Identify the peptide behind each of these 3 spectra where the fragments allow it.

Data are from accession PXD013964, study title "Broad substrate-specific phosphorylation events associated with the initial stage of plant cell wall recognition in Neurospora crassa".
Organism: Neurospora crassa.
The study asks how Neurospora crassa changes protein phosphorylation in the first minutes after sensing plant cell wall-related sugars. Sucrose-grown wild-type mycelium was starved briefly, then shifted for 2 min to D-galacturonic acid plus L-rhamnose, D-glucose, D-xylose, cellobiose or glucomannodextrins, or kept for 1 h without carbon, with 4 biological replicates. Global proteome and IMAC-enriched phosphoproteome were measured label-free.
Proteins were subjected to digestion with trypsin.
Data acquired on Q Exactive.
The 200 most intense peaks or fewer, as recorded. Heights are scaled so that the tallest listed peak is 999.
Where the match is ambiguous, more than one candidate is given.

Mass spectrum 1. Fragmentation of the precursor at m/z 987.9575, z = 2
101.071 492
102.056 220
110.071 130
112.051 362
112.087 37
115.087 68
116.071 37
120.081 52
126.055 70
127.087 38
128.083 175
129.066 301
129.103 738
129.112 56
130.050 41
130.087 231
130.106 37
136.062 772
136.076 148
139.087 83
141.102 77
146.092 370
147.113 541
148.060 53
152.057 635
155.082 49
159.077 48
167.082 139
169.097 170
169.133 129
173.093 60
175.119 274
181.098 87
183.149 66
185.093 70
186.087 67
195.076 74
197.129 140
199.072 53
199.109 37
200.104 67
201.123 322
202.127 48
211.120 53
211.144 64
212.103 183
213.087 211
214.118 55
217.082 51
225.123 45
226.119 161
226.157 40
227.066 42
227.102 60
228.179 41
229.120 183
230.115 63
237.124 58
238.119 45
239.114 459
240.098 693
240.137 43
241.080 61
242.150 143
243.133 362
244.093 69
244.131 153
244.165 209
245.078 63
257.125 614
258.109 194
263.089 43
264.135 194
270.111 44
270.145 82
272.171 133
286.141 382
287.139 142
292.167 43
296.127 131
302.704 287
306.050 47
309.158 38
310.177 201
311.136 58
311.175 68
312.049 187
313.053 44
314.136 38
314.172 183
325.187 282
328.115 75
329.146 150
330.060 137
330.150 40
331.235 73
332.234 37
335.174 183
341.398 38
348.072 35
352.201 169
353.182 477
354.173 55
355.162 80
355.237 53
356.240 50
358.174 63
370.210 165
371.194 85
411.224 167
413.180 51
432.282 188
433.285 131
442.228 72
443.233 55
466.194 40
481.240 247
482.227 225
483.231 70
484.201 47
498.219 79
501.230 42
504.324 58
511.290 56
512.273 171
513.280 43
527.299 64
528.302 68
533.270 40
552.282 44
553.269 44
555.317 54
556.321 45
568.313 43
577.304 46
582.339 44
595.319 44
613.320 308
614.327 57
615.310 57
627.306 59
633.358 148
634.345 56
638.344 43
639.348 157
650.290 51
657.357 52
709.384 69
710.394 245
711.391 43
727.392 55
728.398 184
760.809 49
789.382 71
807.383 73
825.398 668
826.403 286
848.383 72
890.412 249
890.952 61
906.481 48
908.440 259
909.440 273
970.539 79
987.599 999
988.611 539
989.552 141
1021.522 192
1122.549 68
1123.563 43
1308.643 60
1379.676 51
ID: QQLEAGQTLT(+79.97)PDTTTYK
Estimated confidence: very likely, 95%
Peak annotations: 101.071 = a1 | 102.056 = imm. E | 129.103 = y1-H2O | 130.087 = y1-NH3 | 136.076 = imm. Y | 147.113 = y1 | 239.114 = b2-H2O | 240.098 = b2-NH3 | 257.125 = b2 | 258.109 = internal EAG | 292.167 = y2-H2O | 296.127 = internal PDT-H2O | 310.177 = y2 | 314.136 = internal PDT | 314.172 = internal LEA | 352.201 = b3-H2O | 353.182 = b3-NH3 | 358.174 = internal AGQT | 370.210 = b3 | 371.194 = internal QLE | 411.224 = y3 | 442.228 = internal QLEA | 481.240 = b4-H2O | 482.227 = b4-NH3 | 483.231 = b4-NH3 iso1 | 512.273 = y4 | 513.280 = y4 iso1 | 552.282 = b5-H2O | 613.320 = y5 | 614.327 = y5 iso1 | 627.306 = b6 | 807.383 = y7-H2O | 825.398 = y7 | 826.403 = y7 iso1 | 908.440 = y8-H3PO4 | 909.440 = y8-H3PO4 iso1 | 1021.522 = y9-H3PO4

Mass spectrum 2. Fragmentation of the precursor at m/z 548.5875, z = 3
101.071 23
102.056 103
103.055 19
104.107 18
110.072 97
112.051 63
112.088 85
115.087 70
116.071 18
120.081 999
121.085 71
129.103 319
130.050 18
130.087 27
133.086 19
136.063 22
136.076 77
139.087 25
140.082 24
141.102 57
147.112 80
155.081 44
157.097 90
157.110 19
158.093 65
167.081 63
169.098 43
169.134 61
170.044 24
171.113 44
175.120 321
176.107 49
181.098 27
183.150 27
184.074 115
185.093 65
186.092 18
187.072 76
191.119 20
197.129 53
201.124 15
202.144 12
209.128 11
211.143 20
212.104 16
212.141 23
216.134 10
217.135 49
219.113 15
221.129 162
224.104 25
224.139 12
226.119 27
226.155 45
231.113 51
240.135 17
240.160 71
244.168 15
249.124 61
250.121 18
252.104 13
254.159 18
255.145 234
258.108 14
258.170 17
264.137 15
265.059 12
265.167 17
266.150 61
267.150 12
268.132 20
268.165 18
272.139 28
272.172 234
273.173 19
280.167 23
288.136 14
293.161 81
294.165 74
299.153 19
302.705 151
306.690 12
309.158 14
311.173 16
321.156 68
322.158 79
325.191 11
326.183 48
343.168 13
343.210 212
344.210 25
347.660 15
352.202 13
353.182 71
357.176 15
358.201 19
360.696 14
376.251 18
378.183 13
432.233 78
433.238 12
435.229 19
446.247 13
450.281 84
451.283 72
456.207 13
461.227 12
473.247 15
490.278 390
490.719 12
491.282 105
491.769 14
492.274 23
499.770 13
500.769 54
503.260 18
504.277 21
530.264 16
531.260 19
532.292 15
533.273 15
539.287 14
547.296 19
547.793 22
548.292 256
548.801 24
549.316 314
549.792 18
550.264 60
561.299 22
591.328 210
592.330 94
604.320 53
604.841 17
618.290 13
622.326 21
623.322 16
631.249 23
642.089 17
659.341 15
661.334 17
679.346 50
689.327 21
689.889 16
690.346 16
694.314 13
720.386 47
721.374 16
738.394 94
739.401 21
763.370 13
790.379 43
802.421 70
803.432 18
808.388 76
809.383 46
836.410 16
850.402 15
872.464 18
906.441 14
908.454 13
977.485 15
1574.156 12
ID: S(+79.97)PVSPTAGEFTFAPR
Estimated confidence: toss-up, 50%
Other possibilities: SPVS(+79.97)PTAGEFTFAPR - toss-up, 45%; SPVSPT(+79.97)AGEFTFAPR - long shot, 5%
The doubt is over which residue is modified.
Peak annotations under the best match: 102.056 = imm. E | 112.088 = imm. R-NH3 | 120.081 = imm. F | 121.085 = imm. F iso1 | 141.102 = internal AP-CO | 157.097 = internal SP-CO | 157.110 = y1-H2O | 158.093 = y1-NH3 | 167.081 = b2-H3PO4 | 169.098 = internal AP | 169.134 = internal PV-CO | 175.120 = y1 | 185.093 = internal SP | 187.072 = internal GE | 191.119 = internal FA-CO | 197.129 = internal PV | 219.113 = internal FA | 221.129 = internal FT-CO | 231.113 = internal FT-H2O | 249.124 = internal FT | 255.145 = y2-NH3 | 258.108 = internal AGE | 265.059 = b2 | 266.150 = b3-H3PO4 | 272.172 = y2 | 273.173 = y2 iso1 | 326.183 = y3-NH3 | 343.210 = y3 | 344.210 = y3 iso1 | 353.182 = b4-H3PO4 | 357.176 = internal SPTA | 360.696 = y6-H2O++ | 456.207 = internal PTAGE | 473.247 = y4-NH3 | 490.278 = y4 | 491.282 = y4 iso1 | 591.328 = y5 | 592.330 = y5 iso1 | 622.326 = b7-H3PO4 | 631.249 = b6-H2O | 679.346 = b8-H3PO4 | 690.346 = y13++ | 720.386 = y6-H2O | 721.374 = y6-NH3 | 738.394 = y6 | 739.401 = y6 iso1 | 808.388 = b9-H3PO4 | 850.402 = y7-NH3 | 906.441 = y8-H2O | 977.485 = y9-H2O

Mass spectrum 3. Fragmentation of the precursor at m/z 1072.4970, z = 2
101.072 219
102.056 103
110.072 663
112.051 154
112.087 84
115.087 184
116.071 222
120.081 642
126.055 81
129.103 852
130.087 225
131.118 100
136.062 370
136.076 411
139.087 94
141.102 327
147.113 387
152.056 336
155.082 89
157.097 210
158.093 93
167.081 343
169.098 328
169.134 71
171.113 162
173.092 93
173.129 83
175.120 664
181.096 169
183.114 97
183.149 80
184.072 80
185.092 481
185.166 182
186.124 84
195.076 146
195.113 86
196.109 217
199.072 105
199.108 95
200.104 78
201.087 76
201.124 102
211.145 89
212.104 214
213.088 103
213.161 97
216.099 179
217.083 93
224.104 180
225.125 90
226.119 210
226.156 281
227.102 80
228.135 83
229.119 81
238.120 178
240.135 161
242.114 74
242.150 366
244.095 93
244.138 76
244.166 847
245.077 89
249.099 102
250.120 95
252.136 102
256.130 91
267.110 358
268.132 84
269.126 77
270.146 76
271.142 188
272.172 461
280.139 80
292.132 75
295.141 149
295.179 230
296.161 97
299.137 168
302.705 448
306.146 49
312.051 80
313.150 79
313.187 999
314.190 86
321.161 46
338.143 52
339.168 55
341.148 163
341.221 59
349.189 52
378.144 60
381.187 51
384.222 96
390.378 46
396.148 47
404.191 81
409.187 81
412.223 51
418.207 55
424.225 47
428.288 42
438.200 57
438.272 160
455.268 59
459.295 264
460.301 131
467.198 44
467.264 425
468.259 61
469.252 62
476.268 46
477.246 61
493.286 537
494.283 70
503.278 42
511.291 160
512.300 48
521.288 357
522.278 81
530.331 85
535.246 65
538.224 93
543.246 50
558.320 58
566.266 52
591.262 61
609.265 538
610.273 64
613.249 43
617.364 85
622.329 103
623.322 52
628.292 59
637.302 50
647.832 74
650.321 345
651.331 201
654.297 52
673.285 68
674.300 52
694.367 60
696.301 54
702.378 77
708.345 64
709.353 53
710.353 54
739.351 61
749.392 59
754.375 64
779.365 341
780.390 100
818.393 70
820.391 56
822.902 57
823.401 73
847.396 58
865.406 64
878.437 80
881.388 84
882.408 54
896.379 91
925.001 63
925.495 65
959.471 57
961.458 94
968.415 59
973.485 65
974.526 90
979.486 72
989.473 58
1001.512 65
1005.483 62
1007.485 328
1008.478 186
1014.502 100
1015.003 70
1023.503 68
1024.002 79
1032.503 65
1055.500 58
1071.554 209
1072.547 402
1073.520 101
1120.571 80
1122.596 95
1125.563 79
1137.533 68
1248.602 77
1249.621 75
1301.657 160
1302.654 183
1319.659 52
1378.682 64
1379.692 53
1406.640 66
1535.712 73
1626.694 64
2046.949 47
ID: LQAAHEEVELQASEPTS(+79.97)PK
Estimated confidence: very likely, 90%
Other possibilities: LQAAHEEVELQASEPT(+79.97)SPK - long shot, 10%
The doubt is over which residue is modified.
Peak annotations under the best match: 101.072 = imm. Q | 102.056 = imm. E | 110.072 = imm. H | 129.103 = y1-H2O | 130.087 = y1-NH3 | 147.113 = y1 | 225.125 = b2-NH3 | 226.156 = y2-H2O | 242.150 = b2 | 244.166 = y2 | 271.142 = internal QAA | 280.139 = internal AAH | 295.179 = b3-H2O | 296.161 = b3-NH3 | 313.187 = b3 | 314.190 = b3 iso1 | 384.222 = b4 | 493.286 = a5 | 503.278 = b5-H2O | 511.291 = y5-H3PO4 | 521.288 = b5 | 591.262 = y5-H2O | 609.265 = y5 | 610.273 = y5 iso1 | 622.329 = a6 | 650.321 = b6 | 779.365 = b7 | 878.437 = b8 | 896.379 = y8 | 979.486 = a9 | 989.473 = b9-H2O | 1007.485 = b9 | 1023.503 = p-H3PO4++ | 1024.002 = p-H3PO4++ iso1 | 1120.571 = b10 | 1137.533 = y10 | 1248.602 = b11 | 1301.657 = b12-H2O | 1302.654 = b12-NH3 | 1319.659 = b12 | 1535.712 = b14